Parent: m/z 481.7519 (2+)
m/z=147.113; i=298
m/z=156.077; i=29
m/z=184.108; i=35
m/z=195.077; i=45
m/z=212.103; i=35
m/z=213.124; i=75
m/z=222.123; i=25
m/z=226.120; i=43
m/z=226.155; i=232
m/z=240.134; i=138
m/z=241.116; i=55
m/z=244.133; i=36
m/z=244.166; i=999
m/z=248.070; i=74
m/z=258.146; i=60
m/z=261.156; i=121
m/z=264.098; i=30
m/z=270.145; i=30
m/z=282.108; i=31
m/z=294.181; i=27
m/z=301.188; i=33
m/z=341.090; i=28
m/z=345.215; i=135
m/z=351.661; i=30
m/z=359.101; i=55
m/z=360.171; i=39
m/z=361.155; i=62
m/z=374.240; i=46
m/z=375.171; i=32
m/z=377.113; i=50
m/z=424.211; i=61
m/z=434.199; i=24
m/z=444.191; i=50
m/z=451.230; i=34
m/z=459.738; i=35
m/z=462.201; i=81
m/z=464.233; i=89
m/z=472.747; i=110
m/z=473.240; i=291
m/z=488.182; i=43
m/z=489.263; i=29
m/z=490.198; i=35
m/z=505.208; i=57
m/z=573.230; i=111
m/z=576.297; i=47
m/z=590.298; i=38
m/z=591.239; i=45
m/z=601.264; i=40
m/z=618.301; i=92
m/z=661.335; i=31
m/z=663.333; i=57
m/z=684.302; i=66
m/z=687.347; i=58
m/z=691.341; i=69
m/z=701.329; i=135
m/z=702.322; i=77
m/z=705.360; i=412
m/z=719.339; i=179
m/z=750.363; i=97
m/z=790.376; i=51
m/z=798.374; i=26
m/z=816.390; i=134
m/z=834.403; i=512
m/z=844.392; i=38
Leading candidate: KESC[Carbamidomethyl]LTPK 99%
Theoretical neutral mass: 961.4903 Da | Share of listed intensity explained: 72% | Precursor neutral mass: 961.489 Da | Residues the ladder does not order: S3-C4
Fragment ions: 147.113 y(1), 226.155 y(2)-H2O, 240.134 b(2)-H2O, 241.116 b(2)-NH3, 244.166 y(2), 248.070 internal-SC[Carbamidomethyl], 258.146 b(2), 345.215 y(3), 351.661 b(6)-NH3++, 359.101 internal-ESC[Carbamidomethyl]-H2O, 360.171 b(6)++, 361.155 internal-SC[Carbamidomethyl]L, 375.171 internal-C[Carbamidomethyl]LT, 377.113 internal-ESC[Carbamidomethyl], 462.201 internal-SC[Carbamidomethyl]LT, 472.747 precursor-H2O++, 473.240 precursor-NH3++, 488.182 b(4)-NH3, 490.198 internal-ESC[Carbamidomethyl]L, 505.208 b(4), 601.264 b(5)-NH3, 687.347 y(6)-H2O, 691.341 a(6), 701.329 b(6)-H2O, 705.360 y(6), 719.339 b(6), 798.374 b(7)-H2O, 816.390 b(7), 834.403 y(7)

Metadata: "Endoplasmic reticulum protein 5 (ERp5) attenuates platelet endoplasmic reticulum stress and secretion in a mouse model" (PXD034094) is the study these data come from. Species sampled: Mus musculus. Digestion was done with trypsin. Spectra were recorded on Q Exactive HF using HCD fragmentation.